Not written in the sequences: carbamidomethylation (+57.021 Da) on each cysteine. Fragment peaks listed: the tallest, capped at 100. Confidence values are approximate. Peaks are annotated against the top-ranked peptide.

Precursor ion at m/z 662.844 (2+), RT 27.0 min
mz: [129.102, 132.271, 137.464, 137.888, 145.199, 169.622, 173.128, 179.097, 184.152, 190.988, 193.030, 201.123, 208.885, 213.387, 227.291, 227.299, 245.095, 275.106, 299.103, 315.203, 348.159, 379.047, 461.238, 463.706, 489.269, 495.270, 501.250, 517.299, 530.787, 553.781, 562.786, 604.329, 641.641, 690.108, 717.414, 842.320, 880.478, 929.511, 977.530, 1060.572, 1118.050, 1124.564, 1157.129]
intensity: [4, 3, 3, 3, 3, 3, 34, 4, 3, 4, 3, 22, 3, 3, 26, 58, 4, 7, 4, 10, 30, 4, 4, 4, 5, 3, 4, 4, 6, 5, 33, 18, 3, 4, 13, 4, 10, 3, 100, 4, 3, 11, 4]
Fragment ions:
- 315.20: y3
- 517.30: y5
- 604.33: y6
- 717.41: y7
- 880.48: y8
- 977.53: y9
- 489.27: y9++
- 1124.56: y10
- 562.79: y10++
- 201.12: b2
- 348.16: b3
- 129.10: y1-H2O
- 1060.57: y10-CH4SO
- 530.79: y10-CH4SO++
- 553.78: y10-H2O++
- 173.13: a2
- 245.10: internal-M[Oxidation]P
- 461.24: internal-PYIS
Best candidate: TVM[Oxidation]PYISTTPAK (very strong, 99%)
Calculated monoisotopic mass: 1323.6744 Da
Backbone bonds with an ion: 7 of 11
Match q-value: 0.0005
From protein: Integrin beta-1 (ITGB1, P05556)
Location: 191-202
Neutral mass: 1323.673 Da
Order not shown by the fragments: T1-V2, P10-K12

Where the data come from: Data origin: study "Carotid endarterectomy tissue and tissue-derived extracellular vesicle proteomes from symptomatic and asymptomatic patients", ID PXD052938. Sample source (organism): Homo sapiens. Proteolytic enzyme: trypsin. Instrument = Orbitrap Exploris 480; fragmentation = HCD.